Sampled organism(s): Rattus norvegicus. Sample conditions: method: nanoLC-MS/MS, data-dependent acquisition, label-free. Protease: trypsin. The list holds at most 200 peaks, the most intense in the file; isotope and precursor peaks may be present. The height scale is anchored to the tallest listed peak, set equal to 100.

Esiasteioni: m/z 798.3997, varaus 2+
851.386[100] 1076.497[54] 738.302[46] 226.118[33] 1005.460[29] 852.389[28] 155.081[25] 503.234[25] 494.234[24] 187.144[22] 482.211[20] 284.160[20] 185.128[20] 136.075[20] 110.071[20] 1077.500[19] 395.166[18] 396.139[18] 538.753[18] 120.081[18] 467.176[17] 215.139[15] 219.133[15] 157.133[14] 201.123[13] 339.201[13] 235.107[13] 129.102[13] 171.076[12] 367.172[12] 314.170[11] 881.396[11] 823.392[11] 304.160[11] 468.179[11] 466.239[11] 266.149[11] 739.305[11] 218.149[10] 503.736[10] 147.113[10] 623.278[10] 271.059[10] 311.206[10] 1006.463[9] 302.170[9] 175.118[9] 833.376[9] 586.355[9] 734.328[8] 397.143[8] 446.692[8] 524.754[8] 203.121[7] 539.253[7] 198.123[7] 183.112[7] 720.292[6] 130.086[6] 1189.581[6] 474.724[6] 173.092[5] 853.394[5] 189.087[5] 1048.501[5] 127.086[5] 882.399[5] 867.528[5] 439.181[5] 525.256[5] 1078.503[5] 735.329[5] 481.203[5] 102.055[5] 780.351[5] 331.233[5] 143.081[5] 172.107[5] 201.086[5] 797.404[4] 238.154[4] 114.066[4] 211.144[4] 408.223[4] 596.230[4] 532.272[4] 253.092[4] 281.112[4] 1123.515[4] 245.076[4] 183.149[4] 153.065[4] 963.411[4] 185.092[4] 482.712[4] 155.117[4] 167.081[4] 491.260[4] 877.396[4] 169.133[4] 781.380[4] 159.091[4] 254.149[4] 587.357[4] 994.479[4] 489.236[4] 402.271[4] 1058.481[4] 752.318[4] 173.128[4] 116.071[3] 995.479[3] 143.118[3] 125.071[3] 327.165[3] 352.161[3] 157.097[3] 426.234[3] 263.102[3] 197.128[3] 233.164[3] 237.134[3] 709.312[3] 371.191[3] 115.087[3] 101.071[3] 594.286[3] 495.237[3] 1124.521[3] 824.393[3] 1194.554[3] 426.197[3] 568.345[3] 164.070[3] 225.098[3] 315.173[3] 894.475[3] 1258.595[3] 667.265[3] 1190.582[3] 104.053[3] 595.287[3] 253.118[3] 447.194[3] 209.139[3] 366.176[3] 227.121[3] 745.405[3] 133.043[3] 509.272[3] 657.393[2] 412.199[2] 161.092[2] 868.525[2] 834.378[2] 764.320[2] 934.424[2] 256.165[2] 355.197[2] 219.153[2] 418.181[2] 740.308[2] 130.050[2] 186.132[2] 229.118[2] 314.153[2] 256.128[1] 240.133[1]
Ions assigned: {"219.133": "y2 +LS", "745.405": "y8", "143.081": "b2 +AA", "395.166": "b4 +DH", "494.234": "b5 +V", "623.278": "b6 +E", "738.302": "b7 +D", "851.386": "b8 +L", "426.197": "b8²⁺", "474.724": "b9²⁺ +P", "1005.460": "b10 +G", "503.234": "b10²⁺", "1076.497": "b11 +A", "538.753": "b11²⁺", "1189.581": "b12 +L", "201.123": "y2-H2O", "302.170": "y3-H2O", "125.071": "b2-H2O", "720.292": "b7-H2O", "833.376": "b8-H2O", "1058.481": "b11-H2O", "1258.595": "b13-H2O", "115.087": "a2", "367.172": "a4", "466.239": "a5", "823.392": "a8", "1048.501": "a11", "226.118": "PGA internal", "339.201": "LPGA internal", "352.161": "DHV internal", "366.176": "HVE internal", "426.234": "PGALS internal", "481.203": "DHVE internal", "102.055": "immonium E", "110.071": "immonium H", "227.121": "PGA internal+i", "495.237": "b5+i", "503.736": "b10²⁺+i", "539.253": "b11²⁺+i", "739.305": "b7+i", "740.308": "b7+2i", "824.393": "a8+i", "834.378": "b8-H2O+i", "852.389": "b8+i", "853.394": "b8+2i", "1006.463": "b10+i", "1077.500": "b11+i", "1078.503": "b11+2i", "1190.582": "b12+i"}
First choice: AADHVEDLPGALSTLS - secure
Modifications: none
Intensity explained: 47%
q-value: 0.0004
Measured neutral mass: 1594.785 Da
Specificity: one end was not made by the enzyme